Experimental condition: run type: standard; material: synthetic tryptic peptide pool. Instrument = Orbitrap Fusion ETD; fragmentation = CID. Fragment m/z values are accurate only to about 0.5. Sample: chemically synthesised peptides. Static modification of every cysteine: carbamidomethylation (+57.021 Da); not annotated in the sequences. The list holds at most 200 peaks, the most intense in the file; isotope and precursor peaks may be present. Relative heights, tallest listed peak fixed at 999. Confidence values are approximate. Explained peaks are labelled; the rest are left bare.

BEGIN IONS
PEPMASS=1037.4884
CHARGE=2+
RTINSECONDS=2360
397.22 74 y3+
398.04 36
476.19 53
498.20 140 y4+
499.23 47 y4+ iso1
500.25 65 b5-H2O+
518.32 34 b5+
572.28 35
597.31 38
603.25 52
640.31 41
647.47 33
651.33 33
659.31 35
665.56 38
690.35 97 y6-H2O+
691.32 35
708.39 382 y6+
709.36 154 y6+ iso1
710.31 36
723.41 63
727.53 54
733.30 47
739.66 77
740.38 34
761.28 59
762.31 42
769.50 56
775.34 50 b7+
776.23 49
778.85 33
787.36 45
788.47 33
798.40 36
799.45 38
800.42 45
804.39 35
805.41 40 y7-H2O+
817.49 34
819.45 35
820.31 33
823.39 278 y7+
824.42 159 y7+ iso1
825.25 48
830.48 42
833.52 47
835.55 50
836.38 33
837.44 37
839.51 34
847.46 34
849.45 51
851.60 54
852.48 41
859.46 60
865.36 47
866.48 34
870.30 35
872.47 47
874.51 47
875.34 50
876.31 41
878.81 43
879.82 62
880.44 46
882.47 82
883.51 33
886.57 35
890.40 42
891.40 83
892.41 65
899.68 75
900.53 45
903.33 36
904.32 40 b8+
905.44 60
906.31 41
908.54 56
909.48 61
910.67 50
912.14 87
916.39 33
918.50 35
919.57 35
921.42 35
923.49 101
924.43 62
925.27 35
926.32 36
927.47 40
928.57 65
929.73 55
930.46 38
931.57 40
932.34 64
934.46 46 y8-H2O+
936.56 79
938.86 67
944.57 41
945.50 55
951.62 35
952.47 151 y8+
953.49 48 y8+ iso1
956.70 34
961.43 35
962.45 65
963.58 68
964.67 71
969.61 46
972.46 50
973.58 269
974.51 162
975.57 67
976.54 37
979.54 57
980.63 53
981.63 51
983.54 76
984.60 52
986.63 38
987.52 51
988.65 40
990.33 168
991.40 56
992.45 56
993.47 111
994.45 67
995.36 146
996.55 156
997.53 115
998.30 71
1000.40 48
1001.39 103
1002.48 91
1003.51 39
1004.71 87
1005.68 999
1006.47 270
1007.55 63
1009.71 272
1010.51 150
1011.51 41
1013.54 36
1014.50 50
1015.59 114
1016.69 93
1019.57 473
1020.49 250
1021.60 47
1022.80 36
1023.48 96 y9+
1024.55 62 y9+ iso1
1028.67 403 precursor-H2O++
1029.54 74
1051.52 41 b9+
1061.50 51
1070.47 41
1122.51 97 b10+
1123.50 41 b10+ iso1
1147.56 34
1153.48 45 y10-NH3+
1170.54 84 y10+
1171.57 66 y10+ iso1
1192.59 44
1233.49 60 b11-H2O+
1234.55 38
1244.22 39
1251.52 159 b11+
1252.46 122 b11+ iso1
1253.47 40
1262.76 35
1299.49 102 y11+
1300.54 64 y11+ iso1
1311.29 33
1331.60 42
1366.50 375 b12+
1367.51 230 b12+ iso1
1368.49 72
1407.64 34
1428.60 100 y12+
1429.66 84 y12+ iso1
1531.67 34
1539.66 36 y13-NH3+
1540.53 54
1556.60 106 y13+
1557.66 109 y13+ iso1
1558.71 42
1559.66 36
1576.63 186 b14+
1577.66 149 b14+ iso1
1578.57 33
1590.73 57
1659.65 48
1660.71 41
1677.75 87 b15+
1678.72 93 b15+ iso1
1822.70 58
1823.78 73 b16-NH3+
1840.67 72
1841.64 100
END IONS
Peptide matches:
1. AFVSIQEEM[+15.9949]AEDPLTYKS - 99%
Modifications: oxidation on M9; Theoretical neutral mass: 2072.9612 Da; Mass error: +0.5 ppm; Cleavages seen: 10 of 17; Measured neutral mass: 2072.962 Da; Specificity: one end was not made by the enzyme; Order not fixed by the main ion series: A1-I5, P13-L14, Y16-S18